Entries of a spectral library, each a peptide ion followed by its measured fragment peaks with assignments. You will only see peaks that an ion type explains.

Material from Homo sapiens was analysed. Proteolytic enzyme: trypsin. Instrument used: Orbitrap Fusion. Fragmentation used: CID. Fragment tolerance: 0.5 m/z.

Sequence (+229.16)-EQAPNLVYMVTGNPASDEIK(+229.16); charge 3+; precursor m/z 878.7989
376.22 658 y1+
489.33 274 y2+
494.69 133 y7++
638.35 277 b4-NH3+ or b9++
687.91 511 b10++
733.42 105 y4+
738.45 421 b11++
820.46 140 y5+
823.86 144 b13++
827.52 160 y13++
981.49 327 b7+
982.56 201 b7+ M+1
988.50 476 y7+
989.49 128 y7+ M+1
1064.52 201 b18-H2O++
1073.58 188 b18++
1102.52 173 y8+
1130.09 999 b19++
1144.57 138 b8+
1159.59 214 y9+
1260.61 96 y10+
1275.58 124 b9+
1374.71 316 b10+
1475.73 117 b11+
1646.79 142 b13+
Confidence: 99%